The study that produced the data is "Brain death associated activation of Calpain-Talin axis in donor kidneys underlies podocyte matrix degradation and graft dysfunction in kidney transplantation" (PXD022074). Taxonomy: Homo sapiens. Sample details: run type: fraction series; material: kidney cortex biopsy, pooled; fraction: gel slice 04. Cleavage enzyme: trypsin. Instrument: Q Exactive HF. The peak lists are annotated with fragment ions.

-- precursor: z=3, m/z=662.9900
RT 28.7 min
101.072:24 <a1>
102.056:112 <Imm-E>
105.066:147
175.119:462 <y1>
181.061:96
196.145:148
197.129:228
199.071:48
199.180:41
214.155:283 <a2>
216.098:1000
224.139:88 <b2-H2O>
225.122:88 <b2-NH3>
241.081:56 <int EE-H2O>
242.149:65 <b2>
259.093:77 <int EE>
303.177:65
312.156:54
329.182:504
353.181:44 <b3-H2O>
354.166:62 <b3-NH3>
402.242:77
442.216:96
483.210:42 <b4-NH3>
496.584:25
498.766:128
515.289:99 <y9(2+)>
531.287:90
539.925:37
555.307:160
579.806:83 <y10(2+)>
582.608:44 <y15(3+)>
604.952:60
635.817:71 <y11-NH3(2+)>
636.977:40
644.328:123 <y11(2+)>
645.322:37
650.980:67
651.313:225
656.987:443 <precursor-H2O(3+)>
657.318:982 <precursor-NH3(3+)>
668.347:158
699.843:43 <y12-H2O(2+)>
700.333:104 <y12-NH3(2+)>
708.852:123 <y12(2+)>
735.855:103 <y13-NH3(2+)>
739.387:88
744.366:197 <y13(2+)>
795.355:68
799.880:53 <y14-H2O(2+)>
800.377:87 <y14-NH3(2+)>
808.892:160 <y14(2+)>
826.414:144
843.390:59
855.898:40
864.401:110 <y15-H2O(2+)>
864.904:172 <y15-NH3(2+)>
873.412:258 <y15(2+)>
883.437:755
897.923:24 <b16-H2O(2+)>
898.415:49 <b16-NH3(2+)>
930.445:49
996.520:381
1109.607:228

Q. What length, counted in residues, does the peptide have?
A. Residues: 17.

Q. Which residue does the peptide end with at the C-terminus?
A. Residue: arginine (R).

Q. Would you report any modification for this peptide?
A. No, none.

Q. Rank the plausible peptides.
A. QLEEAEEEAQRANASRR
Confidence in the match: confident
Probable co-eluting peptide: SQLLGSAHEVQR [z=2] - b2 at 216.098, y2 at 303.177, b3 at 329.182, y4 at 531.287, y5 at 668.347, y6 at 739.387, y7 at 826.414, y8 at 883.437, y9 at 996.520, y10 at 1109.607